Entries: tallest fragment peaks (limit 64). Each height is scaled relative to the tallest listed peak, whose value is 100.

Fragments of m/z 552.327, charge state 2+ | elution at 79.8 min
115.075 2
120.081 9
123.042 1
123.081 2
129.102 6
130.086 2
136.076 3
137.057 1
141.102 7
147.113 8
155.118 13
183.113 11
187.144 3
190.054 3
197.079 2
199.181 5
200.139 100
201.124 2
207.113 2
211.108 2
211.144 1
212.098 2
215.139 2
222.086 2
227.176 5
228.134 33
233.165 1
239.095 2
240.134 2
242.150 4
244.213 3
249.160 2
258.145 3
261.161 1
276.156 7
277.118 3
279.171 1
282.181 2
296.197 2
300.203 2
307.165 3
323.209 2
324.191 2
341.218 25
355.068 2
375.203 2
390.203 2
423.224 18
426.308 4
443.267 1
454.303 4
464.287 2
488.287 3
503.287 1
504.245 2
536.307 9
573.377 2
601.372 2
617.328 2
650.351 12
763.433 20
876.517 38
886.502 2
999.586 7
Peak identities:
147.113	y1 +K
276.156	y2 +E
423.224	y3 +F
536.307	y4 +I
650.351	y5 +N
763.433	y6 +L
876.517	y7 +L
228.134	b2 +NI
341.218	b3 +L
454.303	b4 +L
129.102	y1-H2O
130.086	y1-NH3
258.145	y2-H2O
211.108	b2-NH3
323.209	b3-H2O
324.191	b3-NH3
200.139	a2
426.308	a4
199.181	int IL-CO
227.176	int IL
233.165	int IF-CO
261.161	int IF
277.118	int FE
375.203	int NIF
390.203	int IFE
488.287	int LNIF
504.245	int NIFE
120.081	immonium F
Plausible peptides: {"NILLNIFEK": "firm, 99%"}
Modified residues: none
Molecular formula: C52H86N12O14
Share of listed intensity explained: 76%
Bonds covered: 7 of 8
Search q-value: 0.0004
Species: Entamoeba histolytica
Neutral mass: 1102.639 Da
Stretches of unproven order: N1-I2

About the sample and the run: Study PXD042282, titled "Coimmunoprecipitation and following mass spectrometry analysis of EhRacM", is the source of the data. In terms of species, the sample is from Entamoeba histolytica HM-1:IMSS. Conditions of this sample: strain: HM-1:IMSS; material: trophozoites; genotype: HA-EhRacM overexpression; treatment: DSP crosslinking; medium: BIS medium; extract: anti-HA co-immunoprecipitation eluate. The peptides result from digestion with trypsin. Acquired on Orbitrap Fusion Lumos.